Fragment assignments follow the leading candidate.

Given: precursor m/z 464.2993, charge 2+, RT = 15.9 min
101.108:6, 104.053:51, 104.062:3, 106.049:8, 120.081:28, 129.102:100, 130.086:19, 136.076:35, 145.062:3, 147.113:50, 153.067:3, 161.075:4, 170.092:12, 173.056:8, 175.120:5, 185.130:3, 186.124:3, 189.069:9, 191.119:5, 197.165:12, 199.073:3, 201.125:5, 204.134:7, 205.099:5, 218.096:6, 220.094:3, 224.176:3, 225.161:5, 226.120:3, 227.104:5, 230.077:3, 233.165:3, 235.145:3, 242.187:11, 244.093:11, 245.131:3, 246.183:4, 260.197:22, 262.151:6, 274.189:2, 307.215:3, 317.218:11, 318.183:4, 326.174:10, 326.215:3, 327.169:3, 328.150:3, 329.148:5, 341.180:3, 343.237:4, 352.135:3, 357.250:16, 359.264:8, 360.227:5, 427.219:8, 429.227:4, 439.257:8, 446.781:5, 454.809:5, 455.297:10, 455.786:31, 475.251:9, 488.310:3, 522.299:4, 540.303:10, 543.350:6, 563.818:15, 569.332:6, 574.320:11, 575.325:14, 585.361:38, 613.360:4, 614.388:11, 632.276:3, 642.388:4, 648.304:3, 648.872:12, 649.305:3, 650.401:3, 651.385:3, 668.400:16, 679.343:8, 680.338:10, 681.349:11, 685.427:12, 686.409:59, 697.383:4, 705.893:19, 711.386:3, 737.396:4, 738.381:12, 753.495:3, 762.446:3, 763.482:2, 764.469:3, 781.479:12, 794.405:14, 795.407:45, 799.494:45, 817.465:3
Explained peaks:
mz,ion
101.108,a1
129.102,y1-H2O
130.086,y1-NH3
147.113,y1
224.176,b2-H2O
225.161,b2-NH3
242.187,b2
260.197,y2
326.174,int. PEV
328.150,int. TPE
343.237,b3
359.264,y3
427.219,int. TPEV
439.257,int. PEVL
455.297,precursor-H2O²⁺
455.786,precursor-NH3²⁺
488.310,y4
569.332,b5
585.361,y5
668.400,b6
686.409,y6
763.482,b7-H2O
764.469,b7-NH3
781.479,b7
799.494,y7
Candidates, best first: {"KLTPEVLK": "99%"}
Modified residues: none | Molecular formula: C43H78N10O12 | Monoisotopic mass: 926.5801 Da | Precursor error: +4.3 ppm | Bonds covered: 7 of 7 | Observed mass: 926.584 Da | Order taken from the database: none
Further peaks fit a co-eluting peptide: MGYVDNVK/2 at m/z 463.23, with b2 189.069, y2 246.183, b3 352.135, y3 360.227, y4 475.251, y5 574.320, y7 794.405

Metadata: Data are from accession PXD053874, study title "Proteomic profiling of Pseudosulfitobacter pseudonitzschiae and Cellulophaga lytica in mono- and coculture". The study covers Cellulophaga lytica and Pseudosulfitobacter pseudonitzschiae. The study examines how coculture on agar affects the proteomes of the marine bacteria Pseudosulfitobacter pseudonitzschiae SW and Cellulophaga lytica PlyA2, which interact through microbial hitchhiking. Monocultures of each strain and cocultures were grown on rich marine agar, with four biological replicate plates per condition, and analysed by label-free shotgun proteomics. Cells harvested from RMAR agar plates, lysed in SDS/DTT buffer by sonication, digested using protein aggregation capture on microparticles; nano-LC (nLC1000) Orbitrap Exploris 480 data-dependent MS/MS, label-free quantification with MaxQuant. Sample details: material: cells from agar colonies; medium: RMAR agar (1.2% agar). Digestion enzyme: trypsin. Note that the data were acquired on Orbitrap Exploris 480 with HCD fragmentation.